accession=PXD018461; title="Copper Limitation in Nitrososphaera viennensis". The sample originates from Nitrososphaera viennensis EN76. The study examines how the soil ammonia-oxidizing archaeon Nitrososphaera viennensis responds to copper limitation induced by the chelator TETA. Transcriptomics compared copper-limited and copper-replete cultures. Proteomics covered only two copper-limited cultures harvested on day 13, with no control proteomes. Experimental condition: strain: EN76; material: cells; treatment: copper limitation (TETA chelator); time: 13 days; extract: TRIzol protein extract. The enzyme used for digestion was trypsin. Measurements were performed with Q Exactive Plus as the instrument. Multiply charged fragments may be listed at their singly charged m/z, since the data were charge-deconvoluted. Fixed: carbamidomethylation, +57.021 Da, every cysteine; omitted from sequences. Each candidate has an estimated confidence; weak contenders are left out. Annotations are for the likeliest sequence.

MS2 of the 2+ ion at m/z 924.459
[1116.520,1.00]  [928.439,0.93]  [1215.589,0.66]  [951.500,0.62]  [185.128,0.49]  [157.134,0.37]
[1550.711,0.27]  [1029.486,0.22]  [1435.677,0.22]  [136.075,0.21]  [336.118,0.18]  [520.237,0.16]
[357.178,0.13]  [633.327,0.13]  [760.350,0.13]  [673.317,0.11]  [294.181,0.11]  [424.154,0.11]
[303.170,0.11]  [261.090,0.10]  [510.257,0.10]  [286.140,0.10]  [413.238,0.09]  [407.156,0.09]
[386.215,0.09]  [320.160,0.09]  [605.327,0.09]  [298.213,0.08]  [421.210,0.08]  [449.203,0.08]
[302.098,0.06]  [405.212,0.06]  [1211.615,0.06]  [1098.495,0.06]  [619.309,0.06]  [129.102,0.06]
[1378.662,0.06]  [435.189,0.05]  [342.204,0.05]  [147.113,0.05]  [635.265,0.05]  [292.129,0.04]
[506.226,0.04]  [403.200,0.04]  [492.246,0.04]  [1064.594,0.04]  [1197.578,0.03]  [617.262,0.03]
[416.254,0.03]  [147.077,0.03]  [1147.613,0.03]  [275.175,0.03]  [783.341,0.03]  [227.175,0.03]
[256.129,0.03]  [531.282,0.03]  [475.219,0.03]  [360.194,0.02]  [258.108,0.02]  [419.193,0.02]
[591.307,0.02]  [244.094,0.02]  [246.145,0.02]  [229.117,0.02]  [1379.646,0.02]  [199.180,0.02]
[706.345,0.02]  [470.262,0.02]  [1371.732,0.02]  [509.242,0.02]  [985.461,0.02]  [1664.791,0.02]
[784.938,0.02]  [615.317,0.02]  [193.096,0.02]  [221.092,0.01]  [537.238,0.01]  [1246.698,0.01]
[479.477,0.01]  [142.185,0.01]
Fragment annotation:
y1 +K	147.113
y2 +F	294.181
y4 +SE	510.257
y5 +Y	673.317
y6 +S	760.350
y8 +PA	928.439
y9 +T	1029.486
y10 +S	1116.520
y11 +V	1215.589
y12 +Y	1378.662
y13 +G	1435.677
y14 +D	1550.711
b2 +AL	185.128
b3 +L	298.213
b4 +D	413.238
b5 +G	470.262
b6 +Y	633.327
y1-H2O	129.102
y3-H2O	405.212
y4-H2O	492.246
y10-H2O	1098.495
y11-H2O	1197.578
b6-H2O	615.317
a2	157.134
a6	605.327
internal GY-CO	193.096
internal LL-CO	199.180
internal GY	221.092
internal LL	227.175
internal LD	229.117
internal PAS	256.129
internal LDG	286.140
internal GYV	320.160
internal DGY	336.118
internal LLD	342.204
internal STPA	357.178
internal PASY	419.193
internal DGYV	435.189
internal LDGY	449.203
internal PASYS	506.226
internal PASYSE	635.265
imm(Y)	136.075
Rank 1: ALLDGYVSTPASYSEFK (99%)
Modifications: none; Monoisotopic mass: 1846.8989 Da; Backbone bonds with an ion: 13 of 16; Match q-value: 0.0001; Species: Nitrososphaera viennensis; Neutral mass: 1846.903 Da